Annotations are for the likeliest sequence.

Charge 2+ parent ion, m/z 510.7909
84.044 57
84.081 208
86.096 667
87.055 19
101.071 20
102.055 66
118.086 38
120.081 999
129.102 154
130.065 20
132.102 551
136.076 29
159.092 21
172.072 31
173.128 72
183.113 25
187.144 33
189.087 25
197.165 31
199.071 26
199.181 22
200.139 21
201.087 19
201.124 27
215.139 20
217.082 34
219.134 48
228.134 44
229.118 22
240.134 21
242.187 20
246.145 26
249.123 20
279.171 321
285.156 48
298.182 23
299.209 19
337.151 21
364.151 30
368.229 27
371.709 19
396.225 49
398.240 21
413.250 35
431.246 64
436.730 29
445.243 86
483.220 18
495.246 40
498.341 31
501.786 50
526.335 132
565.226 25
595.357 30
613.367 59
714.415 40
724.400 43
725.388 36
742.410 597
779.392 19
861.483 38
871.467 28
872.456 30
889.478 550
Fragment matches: E-H2O immonium = 84.044; K-NH3 immonium = 84.081; L/I immonium = 86.096; N immonium = 87.055; E immonium = 102.055; F immonium = 120.081; y1 = 132.102; int(GN) = 172.072; int(LS-CO) = 173.128; int(LS-H2O) = 183.113; int(SE-CO) = 189.087; int(SE-H2O) = 199.071; int(NL-CO) = 200.139; int(LS) = 201.124; int(SE) = 217.082; int(NL) = 228.134; b2 = 242.187; y2 = 279.171; int(LGN) = 285.156; b6-H2O^2+ = 298.182; b3 = 299.209; int(SEF) = 364.151; b7^2+ = 371.709; b4-NH3 = 396.225; int(LGNL) = 398.240; b4 = 413.250; b8-NH3^2+ = 436.730; b8^2+ = 445.243; y4 = 495.246; a5 = 498.341; prec-H2O^2+ = 501.786; b5 = 526.335; b6-H2O = 595.357; b6 = 613.367; a7 = 714.415; b7-H2O = 724.400; b7-NH3 = 725.388; b7 = 742.410; y7 = 779.392; a8 = 861.483; b8-H2O = 871.467; b8-NH3 = 872.456; b8 = 889.478
Candidate sequences: {"KLGNLSEFL": "confident, 99%"}
Mods: none
Molecular formula: C47H77N11O14
Precursor mass error: +2.1 ppm
Intensity explained: 88%
Cleavages seen: 7 of 8
Protein match: Phosphorylase b kinase regulatory subunit alpha, liver isoform (PHKA2, P46019)
Organism: Homo sapiens

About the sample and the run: The sample was obtained from Homo sapiens. Sample conditions: run type: fraction series; strain: SK-N-MC expressing HLA-A*02:01; material: cells; health: Ewing sarcoma; treatment: interferon gamma; dose: 100 IU/mL; time: 24 h; extract: HLA class I peptides (bb7.2 immunoprecipitation); fraction: 1. Note that the peptides were measured with no protease digestion. Mass spectrometer Orbitrap Fusion, fragmentation HCD.